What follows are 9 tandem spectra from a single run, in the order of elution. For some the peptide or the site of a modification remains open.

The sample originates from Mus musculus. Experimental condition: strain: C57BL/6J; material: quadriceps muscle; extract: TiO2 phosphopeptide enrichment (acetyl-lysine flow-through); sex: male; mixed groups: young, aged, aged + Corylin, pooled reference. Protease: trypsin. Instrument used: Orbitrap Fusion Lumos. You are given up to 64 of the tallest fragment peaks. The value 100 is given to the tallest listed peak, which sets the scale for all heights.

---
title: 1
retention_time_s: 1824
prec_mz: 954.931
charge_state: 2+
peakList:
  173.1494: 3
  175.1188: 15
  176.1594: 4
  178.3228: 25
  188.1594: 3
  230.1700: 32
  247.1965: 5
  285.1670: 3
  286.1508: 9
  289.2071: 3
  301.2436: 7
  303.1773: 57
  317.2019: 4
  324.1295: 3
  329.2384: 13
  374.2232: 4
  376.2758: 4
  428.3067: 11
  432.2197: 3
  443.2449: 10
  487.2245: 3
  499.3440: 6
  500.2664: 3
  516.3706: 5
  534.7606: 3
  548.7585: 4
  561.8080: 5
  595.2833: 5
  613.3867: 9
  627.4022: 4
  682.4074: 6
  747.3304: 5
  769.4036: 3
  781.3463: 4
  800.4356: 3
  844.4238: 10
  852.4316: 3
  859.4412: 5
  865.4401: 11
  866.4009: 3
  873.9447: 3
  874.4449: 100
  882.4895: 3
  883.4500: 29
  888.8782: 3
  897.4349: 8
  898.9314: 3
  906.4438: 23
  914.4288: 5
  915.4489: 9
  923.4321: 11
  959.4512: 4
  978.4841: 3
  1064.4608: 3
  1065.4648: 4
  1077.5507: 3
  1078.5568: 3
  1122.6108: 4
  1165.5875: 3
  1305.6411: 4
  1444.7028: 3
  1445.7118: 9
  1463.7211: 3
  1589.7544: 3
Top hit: (tmt)-SGS(ph)GM(ox)SVISSSSVDQR
Estimated probability: 0.90
Next best: (tmt)-SGSGM(ox)S(ph)VISSSSVDQR [0.10]
The fragments leave the site open.
Theoretical neutral mass: 1907.8499 Da | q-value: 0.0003 | Protein match: Intersectin-1 (Itsn1, Q9Z0R4) | Location: 313-328
Annotation for the first candidate:
  175.1188 y1
  303.1773 y2
  978.4841 y9
  1077.5507 y10
  317.2019 b1
  374.2232 b2
  285.1670 y2-H2O
  286.1508 y2-NH3
  443.2449 b3-H3PO4
  500.2664 b4-H3PO4
  289.2071 a1
  230.1700 cleaved tag
  1078.5568 y10 isotope

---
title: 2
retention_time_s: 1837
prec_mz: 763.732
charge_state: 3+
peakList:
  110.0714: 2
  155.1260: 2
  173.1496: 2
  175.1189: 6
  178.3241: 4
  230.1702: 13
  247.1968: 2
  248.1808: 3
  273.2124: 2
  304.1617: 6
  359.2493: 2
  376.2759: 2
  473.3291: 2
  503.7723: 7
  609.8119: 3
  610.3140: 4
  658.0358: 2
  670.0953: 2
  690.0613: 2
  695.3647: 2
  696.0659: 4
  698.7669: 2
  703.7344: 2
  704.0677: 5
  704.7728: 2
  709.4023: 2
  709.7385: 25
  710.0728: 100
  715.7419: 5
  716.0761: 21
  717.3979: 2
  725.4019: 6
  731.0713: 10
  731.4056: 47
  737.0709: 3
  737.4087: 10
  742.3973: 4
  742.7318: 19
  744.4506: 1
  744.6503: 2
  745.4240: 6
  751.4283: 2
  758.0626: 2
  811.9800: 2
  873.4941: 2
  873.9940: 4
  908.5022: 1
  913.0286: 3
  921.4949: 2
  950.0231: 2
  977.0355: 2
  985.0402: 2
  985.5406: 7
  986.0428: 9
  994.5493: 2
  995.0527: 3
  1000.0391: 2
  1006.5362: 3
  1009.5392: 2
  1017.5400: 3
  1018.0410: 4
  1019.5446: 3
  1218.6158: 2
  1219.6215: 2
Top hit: (tmt)-M(ox)S(ph)K(tmt)GLPDK(tmt)SEEER
Estimated probability: 0.90
Theoretical neutral mass: 2288.1692 Da | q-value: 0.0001 | Protein match: Voltage-dependent L-type calcium channel subunit alpha-1S (Cacna1s, Q02789) | Location: 686-698
Annotation:
  175.1189 y1
  304.1617 y2
  1006.5362 y6
  503.7723 y6++
  1218.6158 y8
  609.8119 y8++
  873.4941 y11++
  731.0713 precursor-H3PO4+++
  742.3973 precursor-CH4SO+++
  230.1702 cleaved tag
  610.3140 y8++ isotope
  1219.6215 y8 isotope

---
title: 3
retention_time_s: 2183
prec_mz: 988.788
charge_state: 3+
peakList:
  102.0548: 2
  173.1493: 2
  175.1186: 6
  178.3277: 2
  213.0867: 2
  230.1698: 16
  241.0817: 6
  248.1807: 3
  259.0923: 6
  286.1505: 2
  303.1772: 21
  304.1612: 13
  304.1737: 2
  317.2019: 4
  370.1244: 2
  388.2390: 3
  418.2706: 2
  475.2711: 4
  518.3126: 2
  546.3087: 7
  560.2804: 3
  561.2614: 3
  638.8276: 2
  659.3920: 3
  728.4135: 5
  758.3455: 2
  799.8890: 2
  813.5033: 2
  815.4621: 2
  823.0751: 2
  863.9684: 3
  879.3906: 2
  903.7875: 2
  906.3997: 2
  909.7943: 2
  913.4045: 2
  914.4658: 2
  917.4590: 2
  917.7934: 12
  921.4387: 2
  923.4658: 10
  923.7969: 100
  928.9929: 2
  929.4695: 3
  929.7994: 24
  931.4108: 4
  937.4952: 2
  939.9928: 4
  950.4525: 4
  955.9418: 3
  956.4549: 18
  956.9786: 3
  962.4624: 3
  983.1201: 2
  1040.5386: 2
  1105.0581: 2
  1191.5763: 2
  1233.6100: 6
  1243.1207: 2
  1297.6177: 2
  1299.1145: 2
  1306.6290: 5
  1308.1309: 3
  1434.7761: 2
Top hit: (tmt)-SASALS(ph)ISGGEEK(tmt)SEHS(ph)EAADQR
Estimated probability: 0.45
Next best: (tmt)-SASALS(ph)ISGGEEK(tmt)S(ph)EHSEAADQR [0.20]; (tmt)-SASALS(ph)IS(ph)GGEEK(tmt)SEHSEAADQR [0.20]; (tmt)-SASALSIS(ph)GGEEK(tmt)SEHS(ph)EAADQR [0.05]
The fragments leave the site open.
Annotation for the first candidate:
  175.1186 y1
  303.1772 y2
  560.2804 y5
  317.2019 b1
  388.2390 b2
  475.2711 b3
  546.3087 b4
  659.3920 b5
  286.1505 y2-NH3
  758.3455 y7-H3PO4
  728.4135 b6-H3PO4
  937.4952 b15-H3PO4++
  518.3126 a4
  102.0548 Imm-E
  230.1698 cleaved tag

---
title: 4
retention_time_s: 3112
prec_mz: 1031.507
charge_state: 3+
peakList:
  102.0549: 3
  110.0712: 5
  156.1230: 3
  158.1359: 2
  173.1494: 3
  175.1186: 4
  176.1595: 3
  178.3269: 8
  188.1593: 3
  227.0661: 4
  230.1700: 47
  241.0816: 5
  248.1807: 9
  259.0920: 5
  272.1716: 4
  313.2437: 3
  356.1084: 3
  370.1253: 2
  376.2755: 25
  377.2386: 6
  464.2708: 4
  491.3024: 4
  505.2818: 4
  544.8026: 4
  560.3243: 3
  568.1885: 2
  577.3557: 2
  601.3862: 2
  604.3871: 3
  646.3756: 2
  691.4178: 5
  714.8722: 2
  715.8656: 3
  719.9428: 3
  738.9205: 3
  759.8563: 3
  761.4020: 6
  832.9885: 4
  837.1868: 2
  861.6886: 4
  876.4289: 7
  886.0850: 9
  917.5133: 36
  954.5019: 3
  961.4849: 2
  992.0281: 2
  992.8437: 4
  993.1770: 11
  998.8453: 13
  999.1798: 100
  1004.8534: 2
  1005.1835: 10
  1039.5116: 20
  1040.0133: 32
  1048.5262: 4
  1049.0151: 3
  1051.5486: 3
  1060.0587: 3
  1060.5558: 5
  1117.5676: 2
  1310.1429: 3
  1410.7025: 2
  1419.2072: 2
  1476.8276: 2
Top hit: (tmt)-FSLS(ph)DDQNERDSK(tmt)DPESLDK(tmt)
Estimated probability: 0.99
Theoretical neutral mass: 3091.4956 Da | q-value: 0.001 | Protein match: Microtubule-associated protein (Map4, A0A0G2JFH2) | Location: 950-969
Annotation:
  376.2755 y1
  491.3024 y2
  604.3871 y3
  691.4178 y4
  917.5133 y6
  1476.8276 y9
  738.9205 y9++
  1060.0587 y14++
  1117.5676 y15++
  377.2386 b1
  464.2708 b2
  577.3557 b3
  1051.5486 y14-NH3++
  646.3756 b4-H3PO4
  761.4020 b5-H3PO4
  876.4289 b6-H3PO4
  759.8563 b11-H3PO4++
  1039.5116 b14-H3PO4++
  1310.1429 b19-H3PO4++
  998.8453 precursor-H3PO4+++
  560.3243 internal-DSK(tmt)
  102.0549 Imm-E
  230.1700 cleaved tag
  1040.0133 b14-H3PO4++ isotope
  1060.5558 y14++ isotope

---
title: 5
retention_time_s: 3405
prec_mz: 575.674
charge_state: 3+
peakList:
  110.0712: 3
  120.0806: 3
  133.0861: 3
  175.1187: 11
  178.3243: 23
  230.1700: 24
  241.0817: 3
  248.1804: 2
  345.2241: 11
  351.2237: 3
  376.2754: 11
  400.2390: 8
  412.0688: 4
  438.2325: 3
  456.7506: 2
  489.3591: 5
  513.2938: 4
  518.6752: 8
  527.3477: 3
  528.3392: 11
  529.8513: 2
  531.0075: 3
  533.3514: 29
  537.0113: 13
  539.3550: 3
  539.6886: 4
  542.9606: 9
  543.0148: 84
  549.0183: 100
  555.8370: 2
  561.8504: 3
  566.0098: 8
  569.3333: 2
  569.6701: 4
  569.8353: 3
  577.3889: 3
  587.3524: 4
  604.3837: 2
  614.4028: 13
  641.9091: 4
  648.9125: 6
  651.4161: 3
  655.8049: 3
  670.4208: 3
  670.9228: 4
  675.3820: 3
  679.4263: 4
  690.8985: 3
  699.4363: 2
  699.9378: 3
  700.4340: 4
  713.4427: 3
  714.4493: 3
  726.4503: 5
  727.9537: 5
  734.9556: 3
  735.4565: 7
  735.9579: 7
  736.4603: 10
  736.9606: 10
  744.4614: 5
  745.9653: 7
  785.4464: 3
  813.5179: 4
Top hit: (tmt)-TS(ph)GK(tmt)LIIEGIR
Estimated probability: 0.90
Next best: (tmt)-T(ph)SGK(tmt)LIIEGIR [0.05]
The fragments leave the site open.
Theoretical neutral mass: 1724.0003 Da | Protein match: Titin (Ttn, A2ASS6) | Location: 13707-13717
Annotation for the first candidate:
  175.1187 y1
  345.2241 y3
  587.3524 y5
  700.4340 y6
  813.5179 y7
  614.4028 y9++
  456.7506 b4++
  513.2938 b5++
  569.8353 b6++
  690.8985 b8++
  648.9125 y10-H3PO4++
  400.2390 b2-H3PO4
  577.3889 b7-H3PO4++
  641.9091 b8-H3PO4++
  670.4208 b9-H3PO4++
  543.0148 precursor-H3PO4+++
  569.6701 precursor-H2O+++
  230.1700 cleaved tag
  670.9228 b9-H3PO4++ isotope

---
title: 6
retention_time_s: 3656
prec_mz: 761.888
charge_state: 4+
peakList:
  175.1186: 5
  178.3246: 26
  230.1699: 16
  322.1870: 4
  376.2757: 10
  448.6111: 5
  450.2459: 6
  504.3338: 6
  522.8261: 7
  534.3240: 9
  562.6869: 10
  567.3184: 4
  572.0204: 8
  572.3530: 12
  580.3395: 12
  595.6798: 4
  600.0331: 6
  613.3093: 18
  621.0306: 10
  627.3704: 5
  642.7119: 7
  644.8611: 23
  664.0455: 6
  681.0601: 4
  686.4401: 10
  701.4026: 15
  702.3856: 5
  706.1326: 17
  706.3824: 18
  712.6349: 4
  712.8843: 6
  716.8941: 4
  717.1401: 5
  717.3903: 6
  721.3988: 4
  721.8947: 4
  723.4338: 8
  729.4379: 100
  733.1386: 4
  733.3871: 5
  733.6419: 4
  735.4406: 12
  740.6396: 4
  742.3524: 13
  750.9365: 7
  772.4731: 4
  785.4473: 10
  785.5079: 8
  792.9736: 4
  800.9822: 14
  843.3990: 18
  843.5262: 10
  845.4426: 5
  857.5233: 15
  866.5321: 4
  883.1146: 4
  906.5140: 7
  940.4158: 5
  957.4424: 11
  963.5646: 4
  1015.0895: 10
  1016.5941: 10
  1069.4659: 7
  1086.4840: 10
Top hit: (tmt)-LQK(tmt)TRFEVT(ph)GLM(ox)ENTEYQFR
Estimated probability: 0.55
Next best: (tmt)-LQK(tmt)T(ph)RFEVTGLM(ox)ENTEYQFR [0.45]
The fragments leave the site open.
Protein match: Titin (Ttn, A2ASS6) | Location: 21433-21452
Annotation for the first candidate:
  175.1186 y1
  322.1870 y2
  450.2459 y3
  613.3093 y4
  742.3524 y5
  843.3990 y6
  957.4424 y7
  1086.4840 y8
  906.5140 b11++
  940.4158 y7-NH3
  1069.4659 y8-NH3
  772.4731 b9-H3PO4++
  800.9822 b10-H3PO4++
  857.5233 b11-H3PO4++
  230.1699 cleaved tag

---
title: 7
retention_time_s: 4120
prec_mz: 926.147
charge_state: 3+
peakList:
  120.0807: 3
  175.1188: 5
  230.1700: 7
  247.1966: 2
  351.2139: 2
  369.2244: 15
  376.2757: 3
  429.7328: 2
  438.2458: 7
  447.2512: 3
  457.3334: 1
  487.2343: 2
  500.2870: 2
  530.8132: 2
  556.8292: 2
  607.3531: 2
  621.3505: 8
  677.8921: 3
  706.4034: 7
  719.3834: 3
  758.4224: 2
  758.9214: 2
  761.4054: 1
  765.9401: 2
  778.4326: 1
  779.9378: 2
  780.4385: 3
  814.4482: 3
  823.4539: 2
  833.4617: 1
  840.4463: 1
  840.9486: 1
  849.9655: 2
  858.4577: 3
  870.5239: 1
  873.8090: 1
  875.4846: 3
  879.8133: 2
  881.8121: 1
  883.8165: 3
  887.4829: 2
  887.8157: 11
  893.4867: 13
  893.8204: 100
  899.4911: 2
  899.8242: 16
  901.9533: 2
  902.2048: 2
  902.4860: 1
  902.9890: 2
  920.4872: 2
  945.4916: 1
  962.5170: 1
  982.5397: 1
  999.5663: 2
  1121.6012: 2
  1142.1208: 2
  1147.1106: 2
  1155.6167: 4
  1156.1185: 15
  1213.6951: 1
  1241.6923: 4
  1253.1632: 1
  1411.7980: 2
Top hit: (tmt)-LRLEEELELGFSASPPSRS(ph)PPR
Estimated probability: 0.95
Theoretical neutral mass: 2775.4159 Da | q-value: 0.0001 | Protein match: Titin (Ttn, A2ASS6) | Location: 33902-33923
Annotation:
  175.1188 y1
  369.2244 y3
  487.2343 y8++
  870.5239 b5
  999.5663 b6
  500.2870 b6++
  556.8292 b7++
  1241.6923 b8
  621.3505 b8++
  677.8921 b9++
  1411.7980 b10
  706.4034 b10++
  779.9378 b11++
  823.4539 b12++
  902.4860 b14++
  351.2139 y3-H2O
  438.2458 y4-H3PO4
  778.4326 y7-H3PO4
  875.4846 y8-H3PO4
  962.5170 y9-H3PO4
  719.3834 y14-H3PO4++
  840.4463 y16-H3PO4++
  982.5397 b6-NH3
  814.4482 b12-H2O++
  849.9655 b13-H2O++
  1155.6167 b19-H3PO4++
  1213.6951 a8
  893.4867 precursor-H3PO4+++
  120.0807 Imm-F
  230.1700 cleaved tag
  780.4385 b11++ isotope
  840.9486 y16-H3PO4++ isotope
  902.9890 b14++ isotope

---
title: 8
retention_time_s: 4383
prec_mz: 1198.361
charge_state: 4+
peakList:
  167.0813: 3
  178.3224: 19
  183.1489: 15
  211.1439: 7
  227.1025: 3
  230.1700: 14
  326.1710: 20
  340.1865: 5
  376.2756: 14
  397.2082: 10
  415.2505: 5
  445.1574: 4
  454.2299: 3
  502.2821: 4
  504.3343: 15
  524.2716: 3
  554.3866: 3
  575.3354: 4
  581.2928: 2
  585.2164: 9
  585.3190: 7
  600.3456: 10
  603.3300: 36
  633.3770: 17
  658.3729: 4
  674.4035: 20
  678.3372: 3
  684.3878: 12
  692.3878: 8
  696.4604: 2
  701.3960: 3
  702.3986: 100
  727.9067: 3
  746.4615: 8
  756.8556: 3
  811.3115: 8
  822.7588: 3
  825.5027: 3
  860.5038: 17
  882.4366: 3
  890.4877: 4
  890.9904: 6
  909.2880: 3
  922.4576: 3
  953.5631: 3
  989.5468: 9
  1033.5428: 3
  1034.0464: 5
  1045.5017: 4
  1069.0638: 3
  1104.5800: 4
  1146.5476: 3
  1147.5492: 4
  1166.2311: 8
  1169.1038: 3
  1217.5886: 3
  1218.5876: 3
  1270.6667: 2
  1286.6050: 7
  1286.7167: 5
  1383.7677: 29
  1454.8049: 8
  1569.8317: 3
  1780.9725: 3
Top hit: (tmt)-GQSTVPPC(mmts)TAS(ph)PEPVK(tmt)AAEQM(ox)STLPIDAPSPLENLEQK(tmt)
Estimated probability: 0.90
Theoretical neutral mass: 4789.3874 Da | Protein match: Microtubule-associated protein 4 (Map4, P27546) | Location: 588-625
Annotation:
  376.2756 y1
  504.3343 y2
  633.3770 y3
  746.4615 y4
  860.5038 y5
  989.5468 y6
  600.3456 y8++
  1286.7167 y9
  1383.7677 y10
  692.3878 y10++
  1454.8049 y11
  727.9067 y11++
  1569.8317 y12
  890.4877 y14++
  415.2505 b2
  502.2821 b3
  603.3300 b4
  702.3986 b5
  1045.5017 b8
  1146.5476 b9
  1217.5886 b10
  585.3190 b4-H2O
  684.3878 b5-H2O
  1286.6050 b11-H3PO4
  1033.5428 b16-H3PO4++
  1069.0638 b17-H3PO4++
  1104.5800 b18-H3PO4++
  1169.1038 b19-H3PO4++
  575.3354 a4
  674.4035 a5
  183.1489 internal-LP-CO
  211.1439 internal-LP
  227.1025 internal-PE
  326.1710 internal-EPV
  340.1865 internal-PLE
  397.2082 internal-PIDA
  445.1574 internal-PPC(mmts)T
  454.2299 internal-PLEN
  524.2716 internal-PSPLE
  554.3866 internal-PVK(tmt)
  581.2928 internal-PIDAPS
  696.4604 internal-PVK(tmt)AA
  825.5027 internal-PVK(tmt)AAE
  230.1700 cleaved tag
  890.9904 y14++ isotope
  1034.0464 b16-H3PO4++ isotope
  1147.5492 b9 isotope
  1218.5876 b10 isotope

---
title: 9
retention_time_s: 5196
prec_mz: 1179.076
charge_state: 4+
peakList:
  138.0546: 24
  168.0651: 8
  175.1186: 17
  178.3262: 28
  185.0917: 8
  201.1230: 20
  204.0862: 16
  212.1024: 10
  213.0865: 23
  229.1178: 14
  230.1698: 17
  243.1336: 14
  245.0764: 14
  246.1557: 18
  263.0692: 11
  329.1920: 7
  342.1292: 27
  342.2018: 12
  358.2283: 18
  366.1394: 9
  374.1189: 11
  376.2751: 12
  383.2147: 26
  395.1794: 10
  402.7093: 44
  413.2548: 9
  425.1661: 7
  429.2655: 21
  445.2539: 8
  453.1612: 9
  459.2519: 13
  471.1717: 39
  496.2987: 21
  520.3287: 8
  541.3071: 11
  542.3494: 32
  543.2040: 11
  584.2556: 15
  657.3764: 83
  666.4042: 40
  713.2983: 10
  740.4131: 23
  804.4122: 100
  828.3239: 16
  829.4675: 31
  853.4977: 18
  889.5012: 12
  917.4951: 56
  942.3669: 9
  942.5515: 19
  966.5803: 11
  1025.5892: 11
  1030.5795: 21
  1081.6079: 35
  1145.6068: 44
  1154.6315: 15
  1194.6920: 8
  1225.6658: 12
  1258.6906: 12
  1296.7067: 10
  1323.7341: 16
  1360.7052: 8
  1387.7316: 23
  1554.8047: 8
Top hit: (tmt)-QALDM(ox)ILDLEPDEELEDNPNQSDLIEQAAEM(ox)LYGLIHAR
Estimated probability: 0.90
Theoretical neutral mass: 4712.2676 Da | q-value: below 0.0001
Annotation:
  175.1186 y1
  246.1557 y2
  383.2147 y3
  496.2987 y4
  666.4042 y6
  829.4675 y7
  942.5515 y8
  1360.7052 y12
  358.2283 b1
  429.2655 b2
  542.3494 b3
  657.3764 b4
  804.4122 b5
  917.4951 b6
  1030.5795 b7
  1145.6068 b8
  1258.6906 b9
  1387.7316 b10
  1025.5892 y9-CH4SO
  1154.6315 y10-CH4SO
  1225.6658 y11-CH4SO
  1296.7067 y12-CH4SO
  740.4131 b5-CH4SO
  853.4977 b6-CH4SO
  966.5803 b7-CH4SO
  1081.6079 b8-CH4SO
  1194.6920 b9-CH4SO
  1323.7341 b10-CH4SO
  889.5012 a6
  185.0917 internal-PD-CO
  201.1230 internal-LD-CO
  212.1024 internal-NP
  213.0865 internal-PD
  229.1178 internal-LD
  243.1336 internal-LE
  245.0764 internal-DE
  263.0692 internal-DM(ox)
  342.1292 internal-EPD
  342.2018 internal-ILD
  374.1189 internal-DEE
  471.1717 internal-EPDE
  584.2556 internal-PDEEL
  713.2983 internal-PDEELE
  230.1698 cleaved tag